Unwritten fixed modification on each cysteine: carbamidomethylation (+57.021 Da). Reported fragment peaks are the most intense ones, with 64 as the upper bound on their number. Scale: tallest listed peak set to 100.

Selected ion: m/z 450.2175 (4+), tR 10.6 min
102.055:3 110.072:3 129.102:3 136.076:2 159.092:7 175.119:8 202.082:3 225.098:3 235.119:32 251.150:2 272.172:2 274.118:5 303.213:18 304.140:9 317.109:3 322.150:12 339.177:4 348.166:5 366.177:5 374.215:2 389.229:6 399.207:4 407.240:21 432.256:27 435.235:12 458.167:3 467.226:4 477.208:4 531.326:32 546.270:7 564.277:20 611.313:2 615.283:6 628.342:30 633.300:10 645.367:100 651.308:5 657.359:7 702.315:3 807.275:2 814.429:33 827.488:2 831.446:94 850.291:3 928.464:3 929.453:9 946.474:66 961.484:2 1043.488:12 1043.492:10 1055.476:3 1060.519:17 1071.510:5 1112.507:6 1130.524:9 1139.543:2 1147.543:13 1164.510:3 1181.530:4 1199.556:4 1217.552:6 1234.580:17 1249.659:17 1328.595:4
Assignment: PHSIESSNDWNVEKR [0.99]
Modified residues: none; Bonds covered: 13 of 14; Neutral mass: 1796.841 Da; Specificity: one end was not made by the enzyme
Fragment ions: 102.055 = Imm-E | 110.072 = Imm-H | 159.092 = Imm-W | 175.119 = y1 | 202.082 = internal-SN | 225.098 = internal-HS | 235.119 = b2 | 303.213 = y2 | 304.140 = b3-H2O | 317.109 = internal-SND | 322.150 = b3 | 407.240 = a4 | 432.256 = y3 | 435.235 = b4 | 467.226 = internal-HSIE | 531.326 = y4 | 546.270 = b5-H2O | 564.277 = b5 | 628.342 = y5-NH3 | 633.300 = b6-H2O | 645.367 = y5 | 651.308 = b6 | 831.446 = y6 | 928.464 = y7-H2O | 929.453 = y7-NH3 | 946.474 = y7 | 1043.492 = y8-NH3 | 1060.519 = y8 | 1130.524 = y9-NH3 | 1147.543 = y9 | 1217.552 = y10-NH3 | 1234.580 = y10

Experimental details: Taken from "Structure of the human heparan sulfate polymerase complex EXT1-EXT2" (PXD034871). The biological source of the sample is Homo sapiens. Enzyme: trypsin. For these measurements the instrument was Q Exactive.